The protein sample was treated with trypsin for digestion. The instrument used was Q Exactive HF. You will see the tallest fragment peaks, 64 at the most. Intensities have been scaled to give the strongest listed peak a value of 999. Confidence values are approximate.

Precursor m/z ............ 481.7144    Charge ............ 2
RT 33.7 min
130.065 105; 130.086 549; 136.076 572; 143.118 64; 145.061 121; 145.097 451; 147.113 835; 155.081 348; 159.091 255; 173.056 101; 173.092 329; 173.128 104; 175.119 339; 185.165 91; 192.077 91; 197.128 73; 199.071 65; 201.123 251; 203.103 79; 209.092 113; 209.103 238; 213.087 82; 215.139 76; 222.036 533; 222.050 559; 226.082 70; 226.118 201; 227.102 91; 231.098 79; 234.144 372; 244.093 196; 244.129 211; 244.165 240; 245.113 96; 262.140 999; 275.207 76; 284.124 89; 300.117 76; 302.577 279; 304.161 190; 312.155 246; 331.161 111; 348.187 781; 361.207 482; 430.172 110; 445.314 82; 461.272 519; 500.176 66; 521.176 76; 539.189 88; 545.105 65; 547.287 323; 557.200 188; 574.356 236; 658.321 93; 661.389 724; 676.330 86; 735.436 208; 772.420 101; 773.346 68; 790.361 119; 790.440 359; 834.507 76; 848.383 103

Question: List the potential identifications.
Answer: GDNEWVDK
Assignment confidence: 0.99
Also possible: none

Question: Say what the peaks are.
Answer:
ion	m/z
y1	147.113
y2	262.140
y3	361.207
y4	547.287
y5	676.330
b2	173.056
y1-NH3	130.086
y2-H2O	244.129
y2-NH3	245.113
y5-H2O	658.321
y6-NH3	773.346
a2	145.061
int. NEW	430.172
imm W	159.091

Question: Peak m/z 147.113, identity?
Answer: The ion y1 gives the peak at m/z 147.113; it corresponds to the last residue (K), charge 1+.

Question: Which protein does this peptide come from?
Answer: Elongation factor Tu (KK1_008841, A0A151TRI0), residues 262 to 269.

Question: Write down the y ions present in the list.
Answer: y1, y2, y3, y4 and y5.